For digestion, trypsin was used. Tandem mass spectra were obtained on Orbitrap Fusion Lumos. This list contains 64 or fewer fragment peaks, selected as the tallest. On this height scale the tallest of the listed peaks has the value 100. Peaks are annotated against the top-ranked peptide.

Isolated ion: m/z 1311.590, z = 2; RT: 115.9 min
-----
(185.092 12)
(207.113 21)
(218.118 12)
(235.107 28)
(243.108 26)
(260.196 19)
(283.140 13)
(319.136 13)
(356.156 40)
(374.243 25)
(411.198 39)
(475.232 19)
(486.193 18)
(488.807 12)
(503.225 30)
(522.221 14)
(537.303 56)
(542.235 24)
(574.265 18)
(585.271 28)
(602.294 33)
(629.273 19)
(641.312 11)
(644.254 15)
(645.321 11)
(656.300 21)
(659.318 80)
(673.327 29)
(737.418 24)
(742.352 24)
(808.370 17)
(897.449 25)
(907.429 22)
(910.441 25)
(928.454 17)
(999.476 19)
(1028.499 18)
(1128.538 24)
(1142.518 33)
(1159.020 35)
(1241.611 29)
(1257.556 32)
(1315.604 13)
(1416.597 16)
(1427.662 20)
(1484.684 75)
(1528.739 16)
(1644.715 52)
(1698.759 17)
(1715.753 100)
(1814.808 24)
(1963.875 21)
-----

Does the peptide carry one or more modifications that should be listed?
Yes, list carbamidomethylation on C11 and carbamidomethylation on C18.

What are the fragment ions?
- y15, 1715.75
- y13, 1484.68
- y4, 537.30
- y14, 1644.72
- int(PSGN), 356.16
- y21^2, 1159.02
- int(PSGNFV), 602.29
- y10, 1257.56
- int(PSGNF), 503.23
- b2, 235.11
- y7, 897.45
- y3, 374.24
- y6, 737.42
- y16, 1814.81
- b9, 907.43
- a2, 207.11
- y12, 1427.66
- y2, 260.20
- int(PS), 185.09

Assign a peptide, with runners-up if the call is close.
AYAPSGNFVAC[Carbamidomethyl]GGLDNMC[Carbamidomethyl]SIYNLK, confident